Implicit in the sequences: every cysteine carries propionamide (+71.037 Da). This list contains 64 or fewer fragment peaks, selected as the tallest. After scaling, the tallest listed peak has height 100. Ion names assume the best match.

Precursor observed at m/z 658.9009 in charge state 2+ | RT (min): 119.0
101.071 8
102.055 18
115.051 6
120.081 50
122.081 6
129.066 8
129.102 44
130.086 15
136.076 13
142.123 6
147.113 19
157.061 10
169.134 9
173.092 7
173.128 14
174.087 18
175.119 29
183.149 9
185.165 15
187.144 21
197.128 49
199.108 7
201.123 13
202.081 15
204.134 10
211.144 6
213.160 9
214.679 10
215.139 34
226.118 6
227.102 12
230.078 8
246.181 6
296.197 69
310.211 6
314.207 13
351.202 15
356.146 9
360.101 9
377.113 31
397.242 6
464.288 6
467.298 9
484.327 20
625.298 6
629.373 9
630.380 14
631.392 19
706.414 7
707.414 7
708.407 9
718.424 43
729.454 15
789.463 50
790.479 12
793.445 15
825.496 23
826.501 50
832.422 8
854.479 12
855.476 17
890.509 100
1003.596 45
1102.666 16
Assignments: {"y1": 175.12, "y4": 484.33, "y5": 631.39, "y6": 718.42, "y7": 789.46, "y8": 890.51, "y9": 1003.60, "y10": 1102.67, "b2": 215.14, "b3": 314.21, "y4-NH3": 467.30, "y6-NH3^2+": 351.20, "b2-H2O": 197.13, "b3-H2O": 296.20, "a2": 187.14, "internal-TA": 173.09, "internal-TV-CO": 173.13, "internal-VL-CO": 185.17, "internal-TV": 201.12, "internal-VL": 213.16, "internal-PVI": 310.21, "imm F": 120.08}
Peptide matches:
- LTVLTASFPVIR, probability 0.99
Monoisotopic mass: 1315.7864 Da | Precursor mass error: +0.7 ppm | Bonds covered: 8 of 11 | Source protein: Cell division topological specificity factor (PANT1444_LOCUS3624, A0A7S0E6J5) | Stretches of unproven order: L1-T2, P9-I11

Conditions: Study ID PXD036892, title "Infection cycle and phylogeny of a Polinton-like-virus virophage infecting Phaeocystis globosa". Sample conditions: method: Q Exactive HF. Proteolytic enzyme: trypsin. The experiment used HCD for fragmentation.